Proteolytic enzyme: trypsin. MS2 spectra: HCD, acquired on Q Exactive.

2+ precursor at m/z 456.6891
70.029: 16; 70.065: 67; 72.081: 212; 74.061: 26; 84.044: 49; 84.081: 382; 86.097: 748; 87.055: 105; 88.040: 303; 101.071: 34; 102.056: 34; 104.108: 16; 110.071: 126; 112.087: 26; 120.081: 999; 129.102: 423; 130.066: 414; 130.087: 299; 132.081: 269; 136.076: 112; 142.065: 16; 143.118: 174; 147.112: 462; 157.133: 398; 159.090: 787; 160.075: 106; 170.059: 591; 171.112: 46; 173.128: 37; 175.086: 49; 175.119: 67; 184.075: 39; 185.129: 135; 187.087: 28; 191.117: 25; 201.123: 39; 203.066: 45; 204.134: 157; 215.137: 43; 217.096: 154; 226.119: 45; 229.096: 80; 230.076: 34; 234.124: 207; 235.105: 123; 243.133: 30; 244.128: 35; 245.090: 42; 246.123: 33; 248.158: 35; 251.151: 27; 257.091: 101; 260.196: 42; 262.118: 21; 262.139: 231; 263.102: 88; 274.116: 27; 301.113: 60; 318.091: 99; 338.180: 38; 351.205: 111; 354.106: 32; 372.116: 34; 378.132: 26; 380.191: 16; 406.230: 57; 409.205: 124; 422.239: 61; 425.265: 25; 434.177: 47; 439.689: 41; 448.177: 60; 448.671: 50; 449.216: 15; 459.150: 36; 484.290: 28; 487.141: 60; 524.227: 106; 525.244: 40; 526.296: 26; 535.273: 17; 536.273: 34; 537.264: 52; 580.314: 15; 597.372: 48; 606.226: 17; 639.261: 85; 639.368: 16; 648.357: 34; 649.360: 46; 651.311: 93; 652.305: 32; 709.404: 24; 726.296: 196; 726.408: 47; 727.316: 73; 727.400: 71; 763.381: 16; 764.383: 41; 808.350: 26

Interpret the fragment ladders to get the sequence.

With m/z 456.6891 and charge 2+, the precursor has a neutral mass of 911.364 Da.

y-ion series, C-terminus onward, starting at 19.018 (water plus a proton):
y1 147.112: +128.094 = K
y2 262.139: +115.027 = D
y3 409.205: +147.066 = F
y4 524.227: +115.022 = D
y5 639.261: +115.034 = D
y6 726.296: +87.035 = S
Delta (MH+ - last y): 186.07 = W

Assigned peptide WSDDFDK, theoretical mass 911.366 Da.

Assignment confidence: 0.99
Peaks accounted for:
y1 147.112
y2 262.139
y3 409.205
y4 524.227
y5 639.261
y6 726.296
b2 274.116
y1-H2O 129.102
y1-NH3 130.087
y2-H2O 244.128
a2 246.123
p-NH3 2+ 448.177
internal SDD 318.091
imm(K-NH3) 84.081
imm(D) 88.040
imm(F) 120.081
imm(W) 159.090
Probably co-isolated: FDLEGTTK/2 at m/z 455.73, with y2 248.158, b2 263.102, y4 406.230, y5 535.273, y6 648.357, y7 763.381